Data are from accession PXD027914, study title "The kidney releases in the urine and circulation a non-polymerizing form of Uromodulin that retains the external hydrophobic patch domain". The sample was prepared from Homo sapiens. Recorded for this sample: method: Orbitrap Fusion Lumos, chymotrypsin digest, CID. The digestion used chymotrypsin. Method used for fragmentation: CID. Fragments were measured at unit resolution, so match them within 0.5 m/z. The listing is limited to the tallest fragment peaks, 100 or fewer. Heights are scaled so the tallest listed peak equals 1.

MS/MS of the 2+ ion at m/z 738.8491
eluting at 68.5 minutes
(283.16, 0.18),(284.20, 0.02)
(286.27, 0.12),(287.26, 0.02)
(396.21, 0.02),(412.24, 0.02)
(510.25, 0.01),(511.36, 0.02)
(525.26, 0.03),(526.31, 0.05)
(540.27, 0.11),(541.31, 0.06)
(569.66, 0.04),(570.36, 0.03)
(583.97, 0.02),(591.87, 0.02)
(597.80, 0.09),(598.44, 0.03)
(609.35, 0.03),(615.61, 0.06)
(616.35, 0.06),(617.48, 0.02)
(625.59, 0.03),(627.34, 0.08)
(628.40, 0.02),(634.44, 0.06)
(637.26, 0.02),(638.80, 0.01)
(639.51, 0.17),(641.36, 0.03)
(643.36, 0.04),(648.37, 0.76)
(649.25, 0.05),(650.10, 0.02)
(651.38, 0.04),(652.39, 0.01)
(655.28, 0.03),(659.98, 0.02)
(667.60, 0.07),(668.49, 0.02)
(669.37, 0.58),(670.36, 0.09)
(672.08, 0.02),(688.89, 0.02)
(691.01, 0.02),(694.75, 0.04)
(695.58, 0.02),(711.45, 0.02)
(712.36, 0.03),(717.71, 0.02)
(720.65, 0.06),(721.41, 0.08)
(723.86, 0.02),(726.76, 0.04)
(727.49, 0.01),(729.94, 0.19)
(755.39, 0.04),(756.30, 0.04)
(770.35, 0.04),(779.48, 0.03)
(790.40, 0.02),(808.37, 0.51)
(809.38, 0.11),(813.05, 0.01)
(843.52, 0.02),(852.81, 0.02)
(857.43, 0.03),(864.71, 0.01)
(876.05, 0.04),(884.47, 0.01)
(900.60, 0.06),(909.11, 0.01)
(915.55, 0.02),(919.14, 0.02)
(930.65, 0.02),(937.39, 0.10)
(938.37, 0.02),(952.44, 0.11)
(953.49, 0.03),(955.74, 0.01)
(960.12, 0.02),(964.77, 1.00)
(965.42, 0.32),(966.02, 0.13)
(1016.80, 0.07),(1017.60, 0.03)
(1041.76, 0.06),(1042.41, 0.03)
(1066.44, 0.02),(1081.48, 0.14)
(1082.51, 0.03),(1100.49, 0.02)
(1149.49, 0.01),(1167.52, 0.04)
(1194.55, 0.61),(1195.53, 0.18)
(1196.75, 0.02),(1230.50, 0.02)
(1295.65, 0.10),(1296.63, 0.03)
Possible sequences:
- KTFYEPGEEITY 99%
Modifications: none
Formula: C69H97N13O23
Mass error: +1.1 ppm
Share of listed intensity explained: 51%
Bond coverage: 6 of 11
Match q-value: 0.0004
Protein match: Beta-2-glycoprotein 1 (APOH, P02749)
Position in protein: 38-49
Order not shown by the fragments: K1-Y4, P6-E8
Peak identities: y2+ at 283.16; y4+ at 525.26; b4+ at 540.27; b10++ at 597.80; a5+ at 641.36; b11++ at 648.37; b5-H2O+ at 651.38; b5+ at 669.37; b5+ iso1 at 670.36; precursor-H2O++ at 729.94; y7+ at 808.37; y7+ iso1 at 809.38; y8+ at 937.39; y8+ iso1 at 938.37; b8+ at 952.44; b8+ iso1 at 953.49; b9+ at 1081.48; b10+ at 1194.55; b10+ iso1 at 1195.53; b11+ at 1295.65; b11+ iso1 at 1296.63